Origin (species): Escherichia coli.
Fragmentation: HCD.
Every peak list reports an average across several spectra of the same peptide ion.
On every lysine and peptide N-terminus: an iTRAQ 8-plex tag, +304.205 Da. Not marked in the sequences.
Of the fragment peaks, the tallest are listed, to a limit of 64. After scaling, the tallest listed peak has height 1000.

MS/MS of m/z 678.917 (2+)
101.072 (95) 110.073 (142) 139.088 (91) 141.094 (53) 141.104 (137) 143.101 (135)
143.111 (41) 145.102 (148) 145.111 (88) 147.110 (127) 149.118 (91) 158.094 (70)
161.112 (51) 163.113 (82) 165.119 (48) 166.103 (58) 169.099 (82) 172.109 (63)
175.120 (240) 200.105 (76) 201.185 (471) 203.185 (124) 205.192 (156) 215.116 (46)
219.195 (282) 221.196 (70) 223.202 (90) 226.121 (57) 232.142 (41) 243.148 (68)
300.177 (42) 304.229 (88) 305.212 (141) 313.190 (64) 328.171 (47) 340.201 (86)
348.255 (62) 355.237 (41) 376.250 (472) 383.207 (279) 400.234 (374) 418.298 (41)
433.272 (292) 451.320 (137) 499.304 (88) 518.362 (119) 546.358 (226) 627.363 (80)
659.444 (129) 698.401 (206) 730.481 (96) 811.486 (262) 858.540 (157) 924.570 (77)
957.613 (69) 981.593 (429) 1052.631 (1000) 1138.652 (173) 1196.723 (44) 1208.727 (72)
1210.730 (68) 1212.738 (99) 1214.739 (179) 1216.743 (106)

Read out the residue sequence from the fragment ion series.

Precursor m/z 678.917 at 2+ works out to 1355.819 Da neutral mass.

y ions read from the C-terminal end; the starting point is water plus a proton (19.018):
y1 175.120: +156.102 = R
y2 232.142: +57.022 = G
y4 400.234: +168.092 = a gap that could be A + P
y5 499.304: +99.070 = V
y6 627.363: +128.059 = Q
y7 698.401: +71.038 = A
y8 811.486: +113.085 = L/I
y9 924.570: +113.084 = L/I
y10 981.593: +57.023 = G
Last y ion to whole peptide (MH+): 375.23 = A with the terminal +304.21

b ions in order from the N-terminus, measured from a proton (1.007):
b1 376.250: +375.243 = A with the terminal +304.21
b2 433.272: +57.022 = G
b3 546.358: +113.086 = L/I
b4 659.444: +113.086 = L/I
b5 730.481: +71.037 = A
b6 858.540: +128.059 = Q
b7 957.613: +99.073 = V

These steps get as far as AGLLAQV<168.092>GR, leaving the gaps open. Any L could be I.

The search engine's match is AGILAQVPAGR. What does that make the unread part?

PA weighs 168.090, for the gap of 168.092.
Total: 1355.819 Da calculated, 1355.819 Da from the precursor.

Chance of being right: 99%
Marked peaks:
Imm-Q: 101.072
PA-28 internal: 141.104
y1-17: 158.094
PA internal: 169.099
AQ-28 internal: 172.109
y1: 175.120
AQ internal: 200.105
y2-17: 215.116
PAG internal: 226.121
y2: 232.142
tag ion: 305.212
LAQ internal: 313.190
a1: 348.255
GILA internal: 355.237
b1: 376.250
y4-17: 383.207
y4: 400.234
b2: 433.272
y5: 499.304
a3: 518.362
b3: 546.358
y6: 627.363
b4: 659.444
y7: 698.401
b5: 730.481
y8: 811.486
b6: 858.540
y9: 924.570
b7: 957.613
y10: 981.593